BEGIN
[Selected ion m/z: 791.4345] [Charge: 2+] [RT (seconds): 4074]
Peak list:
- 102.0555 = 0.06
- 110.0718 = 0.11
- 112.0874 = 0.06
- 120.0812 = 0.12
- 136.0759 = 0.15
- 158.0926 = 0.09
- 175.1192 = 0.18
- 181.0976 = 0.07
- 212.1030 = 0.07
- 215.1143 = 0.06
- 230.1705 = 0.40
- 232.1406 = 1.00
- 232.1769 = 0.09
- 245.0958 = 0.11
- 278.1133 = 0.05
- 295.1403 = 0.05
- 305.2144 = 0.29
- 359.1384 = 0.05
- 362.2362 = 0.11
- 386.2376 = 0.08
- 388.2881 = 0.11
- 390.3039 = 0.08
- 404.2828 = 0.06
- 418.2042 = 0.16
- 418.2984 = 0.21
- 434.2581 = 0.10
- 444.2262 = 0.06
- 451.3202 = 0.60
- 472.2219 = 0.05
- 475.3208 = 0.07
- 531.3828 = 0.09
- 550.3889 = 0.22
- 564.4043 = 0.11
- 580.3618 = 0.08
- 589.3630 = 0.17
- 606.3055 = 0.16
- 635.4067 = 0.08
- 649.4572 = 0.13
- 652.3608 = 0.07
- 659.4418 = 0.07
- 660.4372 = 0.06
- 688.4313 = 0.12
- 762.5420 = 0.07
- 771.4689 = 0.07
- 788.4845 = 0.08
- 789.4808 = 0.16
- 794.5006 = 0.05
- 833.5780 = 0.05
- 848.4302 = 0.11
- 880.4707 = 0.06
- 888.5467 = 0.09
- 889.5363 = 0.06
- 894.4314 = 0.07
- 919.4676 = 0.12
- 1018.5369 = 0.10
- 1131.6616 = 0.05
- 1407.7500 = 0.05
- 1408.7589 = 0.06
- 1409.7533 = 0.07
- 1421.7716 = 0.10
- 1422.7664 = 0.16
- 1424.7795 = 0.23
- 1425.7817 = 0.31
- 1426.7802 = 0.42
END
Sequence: (+304.21)-GLNVTVFEADGR, probability 99%
Elemental formula: C63[13C]7H113N17[15N]2O22 | Calculated mass: 1580.8483 Da | Error: +3.9 ppm | Backbone bonds with an ion: 9 of 11 | Stretches of unproven order: F7-E8, A9-D10
Assignments: y2 at 232.1406; intact tag at 305.2144; y1 at 175.1192; b3 at 589.3630; y4 at 418.2042; b5 at 789.4808; imm(F) at 120.0812; b4 at 688.4313; b1 at 362.2362; y1-NH3 at 158.0926; b6 at 888.5467; b11 iso2 at 1409.7533; b2 at 475.3208; y8 at 894.4314; b5-H2O at 771.4689; imm(R-NH3) at 112.0874; b11 iso1 at 1408.7589; y2-NH3 at 215.1143; imm(E) at 102.0555; a4 at 660.4372; b11 at 1407.7500

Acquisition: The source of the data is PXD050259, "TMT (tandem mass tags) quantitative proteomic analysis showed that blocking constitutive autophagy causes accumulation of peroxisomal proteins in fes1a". Source species: Arabidopsis thaliana. Sample conditions: material: seedlings; medium: MS solid medium. The proteins underwent trypsin digestion. Spectra were recorded on Q Exactive HF using HCD fragmentation.